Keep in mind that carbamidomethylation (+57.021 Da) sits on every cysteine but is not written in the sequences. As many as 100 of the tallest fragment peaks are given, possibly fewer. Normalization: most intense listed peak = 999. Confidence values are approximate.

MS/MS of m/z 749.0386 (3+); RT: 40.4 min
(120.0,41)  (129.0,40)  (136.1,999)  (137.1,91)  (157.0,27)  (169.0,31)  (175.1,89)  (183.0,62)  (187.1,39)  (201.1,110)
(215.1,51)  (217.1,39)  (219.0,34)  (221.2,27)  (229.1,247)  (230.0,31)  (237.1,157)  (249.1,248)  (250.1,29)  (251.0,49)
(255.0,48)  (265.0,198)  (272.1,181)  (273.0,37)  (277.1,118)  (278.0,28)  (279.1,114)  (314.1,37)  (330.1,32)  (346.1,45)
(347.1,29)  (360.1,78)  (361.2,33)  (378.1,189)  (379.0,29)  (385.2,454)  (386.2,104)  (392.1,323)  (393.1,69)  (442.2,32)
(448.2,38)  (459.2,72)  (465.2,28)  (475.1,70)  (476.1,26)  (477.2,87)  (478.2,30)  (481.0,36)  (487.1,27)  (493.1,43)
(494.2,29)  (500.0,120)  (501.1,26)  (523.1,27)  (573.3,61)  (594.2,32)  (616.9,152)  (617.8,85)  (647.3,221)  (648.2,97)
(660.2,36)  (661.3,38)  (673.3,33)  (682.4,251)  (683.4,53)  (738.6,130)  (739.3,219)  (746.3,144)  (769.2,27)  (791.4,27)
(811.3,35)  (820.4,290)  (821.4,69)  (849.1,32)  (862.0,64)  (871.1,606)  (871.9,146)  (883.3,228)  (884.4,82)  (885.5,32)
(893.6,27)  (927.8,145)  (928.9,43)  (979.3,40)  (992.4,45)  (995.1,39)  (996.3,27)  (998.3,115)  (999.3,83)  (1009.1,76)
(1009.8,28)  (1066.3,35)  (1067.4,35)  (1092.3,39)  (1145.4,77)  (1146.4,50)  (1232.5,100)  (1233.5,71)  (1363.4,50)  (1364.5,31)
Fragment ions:
- Imm-F, 120.0
- Imm-Y, 136.1
- y1-H2O, 157.0
- y1, 175.1
- a2, 201.1
- b2, 229.1
- y2-NH3, 255.0
- y2, 272.1
- y3, 385.2
- y3 isotope, 386.2
- b3, 392.1
- b3 isotope, 393.1
- a4, 477.2
- y8++, 500.0
- y9++, 573.3
- y10++, 616.9
- y5, 647.3
- y5 isotope, 648.2
- y11++, 682.4
- y12++, 739.3
- y6, 746.3
- b6, 769.2
- y13++, 820.4
- y14++, 871.1
- y7, 883.3
- y7 isotope, 884.4
- y15++, 927.8
- y8, 998.3
- y8 isotope, 999.3
- y16++, 1009.1
- y9, 1145.4
- y9 isotope, 1146.4
- y10, 1232.5
- y10 isotope, 1233.5
What it could be:
* LDYITYLMSFDHVFDIPR 99%
Mods: none
Bonds covered: 15 of 17
Neutral mass: 2244.094 Da

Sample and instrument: The study covers Drosophila melanogaster and Homo sapiens. Conditions of this sample: strain: S2. Protease used: trypsin. The measurements were made on Orbitrap Fusion. Fragments were measured at unit resolution, so match them within 0.5 m/z.